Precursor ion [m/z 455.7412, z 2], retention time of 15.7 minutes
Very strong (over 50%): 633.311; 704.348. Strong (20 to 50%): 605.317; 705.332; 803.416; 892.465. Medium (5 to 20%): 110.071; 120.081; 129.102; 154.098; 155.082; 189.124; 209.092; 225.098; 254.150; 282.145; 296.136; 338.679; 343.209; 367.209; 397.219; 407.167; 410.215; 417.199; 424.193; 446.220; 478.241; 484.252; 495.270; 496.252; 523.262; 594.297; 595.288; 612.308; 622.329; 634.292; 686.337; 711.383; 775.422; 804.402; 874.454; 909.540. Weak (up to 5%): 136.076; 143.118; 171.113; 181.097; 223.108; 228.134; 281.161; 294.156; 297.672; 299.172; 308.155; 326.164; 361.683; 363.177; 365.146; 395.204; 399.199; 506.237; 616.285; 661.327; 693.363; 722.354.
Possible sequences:
* QAVQSHAVA (99%)
Mods: none | Molecular formula: C38H63N13O13 | Calculated mass: 909.4668 Da | Precursor mass error: +1.1 ppm | Cleavages seen: 6 of 8 | Source protein: MICOS complex subunit MIC60 (IMMT, Q16891) | Organism: Homo sapiens | Residues the ladder does not order: Q1-A2, V8-A9
Matched peaks:
704.35 b7-18
633.31 b6-18
803.42 b8-18
705.33 b7-17
110.07 H immonium
496.25 b5-18
612.31 y6
804.40 b8-17
595.29 y6-17
711.38 y7
296.14 int SHA
484.25 y5
634.29 b6-17
397.22 y4
225.10 int SH
594.30 y6-18
424.19 int QSHA
189.12 y2
282.15 b3-17
299.17 b3
326.16 b6^2
361.68 b7^2
395.20 int SHAV
722.35 b7
228.13 int VQ
171.11 y2-18
281.16 b3-18
693.36 y7-18

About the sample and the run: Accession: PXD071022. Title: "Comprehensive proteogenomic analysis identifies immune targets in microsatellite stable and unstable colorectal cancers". Species of origin: Homo sapiens. Proteolytic digestion was not part of the sample preparation. Data acquired on Orbitrap Ascend.